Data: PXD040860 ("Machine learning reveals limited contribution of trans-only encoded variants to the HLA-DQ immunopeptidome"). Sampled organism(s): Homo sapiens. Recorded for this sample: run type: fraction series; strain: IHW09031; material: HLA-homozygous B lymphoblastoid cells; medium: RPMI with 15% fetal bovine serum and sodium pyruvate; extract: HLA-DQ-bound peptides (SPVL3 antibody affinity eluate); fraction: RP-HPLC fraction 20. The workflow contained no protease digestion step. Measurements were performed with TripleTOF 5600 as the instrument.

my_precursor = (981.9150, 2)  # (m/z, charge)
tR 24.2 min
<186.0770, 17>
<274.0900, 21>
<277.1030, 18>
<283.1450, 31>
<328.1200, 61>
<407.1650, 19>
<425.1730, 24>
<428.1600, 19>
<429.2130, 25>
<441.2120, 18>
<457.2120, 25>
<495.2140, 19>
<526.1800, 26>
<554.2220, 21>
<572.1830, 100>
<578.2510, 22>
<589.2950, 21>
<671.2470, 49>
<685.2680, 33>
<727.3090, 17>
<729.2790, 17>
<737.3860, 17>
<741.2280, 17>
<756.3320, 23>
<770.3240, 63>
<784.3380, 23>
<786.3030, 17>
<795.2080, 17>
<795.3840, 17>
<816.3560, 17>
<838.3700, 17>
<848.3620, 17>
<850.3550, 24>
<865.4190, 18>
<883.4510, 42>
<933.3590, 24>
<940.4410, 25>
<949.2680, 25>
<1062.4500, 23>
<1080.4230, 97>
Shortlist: {"LPDDEDVVGPGQESDDFE": "90%"}
Theoretical neutral mass: 1961.8014 Da
Mass error: +7.1 ppm
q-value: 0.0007
Protein match: Syndecan-4 (SDC4, P31431)
Observed mass: 1961.815 Da
Marked peaks: 572.1830 internal-PDDED, 1080.4230 y10, 328.1200 internal-PDD, 671.2470 internal-PDDEDV, 685.2680 b6, 283.1450 internal-PGQ, 940.4410 b9, 1062.4500 y10-H2O, 784.3380 b7, 441.2120 b4, 865.4190 b8-H2O, 741.2280 y6